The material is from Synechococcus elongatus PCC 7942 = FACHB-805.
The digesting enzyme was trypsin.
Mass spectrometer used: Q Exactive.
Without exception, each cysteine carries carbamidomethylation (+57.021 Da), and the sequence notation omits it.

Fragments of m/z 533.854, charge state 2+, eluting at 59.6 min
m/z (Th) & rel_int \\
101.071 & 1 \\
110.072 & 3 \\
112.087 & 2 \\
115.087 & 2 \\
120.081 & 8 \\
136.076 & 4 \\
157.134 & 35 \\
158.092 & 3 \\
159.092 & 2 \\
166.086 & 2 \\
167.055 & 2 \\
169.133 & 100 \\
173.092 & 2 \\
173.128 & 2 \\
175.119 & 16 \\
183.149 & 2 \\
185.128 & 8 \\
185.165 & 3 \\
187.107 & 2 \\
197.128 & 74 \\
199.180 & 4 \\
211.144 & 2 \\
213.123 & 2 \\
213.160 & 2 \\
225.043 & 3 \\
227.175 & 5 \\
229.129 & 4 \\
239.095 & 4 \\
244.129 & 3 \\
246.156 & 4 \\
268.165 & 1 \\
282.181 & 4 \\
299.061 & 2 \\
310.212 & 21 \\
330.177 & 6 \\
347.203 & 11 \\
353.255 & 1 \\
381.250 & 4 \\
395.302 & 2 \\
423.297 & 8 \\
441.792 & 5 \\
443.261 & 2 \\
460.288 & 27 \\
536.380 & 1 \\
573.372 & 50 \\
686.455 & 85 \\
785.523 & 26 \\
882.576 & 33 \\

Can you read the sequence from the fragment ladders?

The precursor at m/z 533.854 with charge 2+ has a neutral mass of 1065.693 Da.

The y series is read from the C-terminus and starts from water plus a proton (19.018):
y1 175.119: +156.101 = R
y2 246.156: +71.037 = A
y3 347.203: +101.047 = T
y4 460.288: +113.085 = L/I
y5 573.372: +113.084 = L/I
y6 686.455: +113.083 = L/I
y7 785.523: +99.068 = V
y8 882.576: +97.053 = P
MH+ exceeds the last y ion by 184.12, corresponding to maybe A + L/I; order not shown

b ladder, starting at 1.007 for a proton, read from the N-terminus:
b2 185.128: +184.121 = maybe A + L/I; order not shown
b3 282.181: +97.053 = P
b4 381.250: +99.069 = V

Combined: [184.121]PVLLLTAR. These steps give only the mass of each gap. I and L are not distinguished.

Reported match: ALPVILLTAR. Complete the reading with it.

AL weighs 184.121, for the gap of 184.121.
The peptide's calculated mass is 1065.691 Da.

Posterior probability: 99%
Interpreted peaks:
y1: 175.119
y2: 246.156
y3: 347.203
y4: 460.288
y5: 573.372
y6: 686.455
y7: 785.523
y8: 882.576
y8++: 441.792
b2: 185.128
b3: 282.181
b4: 381.250
y1-NH3: 158.092
y2-NH3: 229.129
y3-NH3: 330.177
y4-NH3: 443.261
a2: 157.134
a4: 353.255
int PV-CO: 169.133
int TA: 173.092
int LP-CO: 183.149
int VI-CO: 185.165
int PV: 197.128
int IL-CO: 199.180
int LP: 211.144
int VI: 213.160
int IL: 227.175
int LPV: 310.212
int LPVI: 423.297
int PVILL: 536.380
immonium R-NH3: 112.087